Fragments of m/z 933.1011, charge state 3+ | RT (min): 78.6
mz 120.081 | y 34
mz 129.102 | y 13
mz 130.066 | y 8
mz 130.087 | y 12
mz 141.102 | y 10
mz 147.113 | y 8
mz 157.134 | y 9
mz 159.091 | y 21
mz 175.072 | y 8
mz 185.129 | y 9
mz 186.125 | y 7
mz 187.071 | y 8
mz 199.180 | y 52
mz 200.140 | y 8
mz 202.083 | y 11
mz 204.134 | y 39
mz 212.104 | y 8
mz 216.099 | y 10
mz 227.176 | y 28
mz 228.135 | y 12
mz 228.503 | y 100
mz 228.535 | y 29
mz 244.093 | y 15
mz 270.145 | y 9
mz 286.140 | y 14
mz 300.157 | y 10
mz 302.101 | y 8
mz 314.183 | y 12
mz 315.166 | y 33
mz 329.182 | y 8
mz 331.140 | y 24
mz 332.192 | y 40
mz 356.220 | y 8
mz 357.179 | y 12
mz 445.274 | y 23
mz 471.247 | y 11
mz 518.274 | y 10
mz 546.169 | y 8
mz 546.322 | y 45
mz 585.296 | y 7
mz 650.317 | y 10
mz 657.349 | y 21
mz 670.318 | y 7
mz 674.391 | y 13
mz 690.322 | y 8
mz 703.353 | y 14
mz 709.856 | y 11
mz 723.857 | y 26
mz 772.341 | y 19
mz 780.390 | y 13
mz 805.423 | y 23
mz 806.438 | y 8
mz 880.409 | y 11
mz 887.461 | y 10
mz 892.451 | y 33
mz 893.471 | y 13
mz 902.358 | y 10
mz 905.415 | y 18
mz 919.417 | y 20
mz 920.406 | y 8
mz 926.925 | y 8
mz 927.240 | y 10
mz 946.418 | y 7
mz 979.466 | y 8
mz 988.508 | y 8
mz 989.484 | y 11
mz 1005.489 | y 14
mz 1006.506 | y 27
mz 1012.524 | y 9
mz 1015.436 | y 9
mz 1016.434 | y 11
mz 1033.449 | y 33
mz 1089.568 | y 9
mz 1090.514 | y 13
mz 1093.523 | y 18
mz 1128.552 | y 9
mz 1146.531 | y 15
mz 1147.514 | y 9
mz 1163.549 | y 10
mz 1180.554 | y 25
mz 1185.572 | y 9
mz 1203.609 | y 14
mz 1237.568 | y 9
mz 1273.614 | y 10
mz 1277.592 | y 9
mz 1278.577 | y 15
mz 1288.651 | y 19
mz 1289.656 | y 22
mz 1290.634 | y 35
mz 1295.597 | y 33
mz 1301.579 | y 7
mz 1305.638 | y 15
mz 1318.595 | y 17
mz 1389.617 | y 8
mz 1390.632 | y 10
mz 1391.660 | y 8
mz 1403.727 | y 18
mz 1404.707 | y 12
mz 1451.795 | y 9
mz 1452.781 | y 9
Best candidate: unidentified
Observed mass: 2796.281 Da

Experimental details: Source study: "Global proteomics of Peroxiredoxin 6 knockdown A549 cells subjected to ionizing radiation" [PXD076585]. Sample species: Homo sapiens. Cells lysed in TEAB/SDC, reduced with TCEP, alkylated with iodoacetamide, trypsin-digested, SDC removed with TFA, desalted; 500 ng on a PepMap C18 nanoLC, 100 min gradient, Orbitrap Exploris 480, DDA Top40 with HCD. Cleavage enzyme: trypsin. Instrument and fragmentation method: Orbitrap Exploris 480, HCD.